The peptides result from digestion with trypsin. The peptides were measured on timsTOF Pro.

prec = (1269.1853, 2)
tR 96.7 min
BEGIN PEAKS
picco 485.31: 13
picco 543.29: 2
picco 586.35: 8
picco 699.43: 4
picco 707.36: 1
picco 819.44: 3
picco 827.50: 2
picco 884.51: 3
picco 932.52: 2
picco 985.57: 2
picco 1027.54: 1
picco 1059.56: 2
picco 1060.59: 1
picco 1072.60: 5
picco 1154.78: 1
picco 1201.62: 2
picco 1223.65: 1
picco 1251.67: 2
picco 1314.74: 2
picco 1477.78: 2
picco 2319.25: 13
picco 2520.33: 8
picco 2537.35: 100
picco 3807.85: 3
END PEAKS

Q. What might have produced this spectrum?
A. FAPNIYILQYLESTGQLTPQIK
Assignment confidence: 0.99
Competing matches: -

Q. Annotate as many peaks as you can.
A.
parent 2537.35
y20 2319.25
y4 485.31
y5 586.35
y10 1072.60
y6 699.43
b7 819.44
y8 884.51
y13 1477.78
b8 932.52
y9 985.57
y11 1201.62
y7 827.50
b5 543.29
y12 1314.74
b10 1223.65
b9 1060.59

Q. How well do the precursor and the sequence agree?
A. We calculate m/z 1269.1861, so the error is -0.7 ppm.

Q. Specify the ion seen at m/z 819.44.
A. The m/z 819.44 peak is b7, meaning the first 7 residues (FAPNIYI), charge 1+.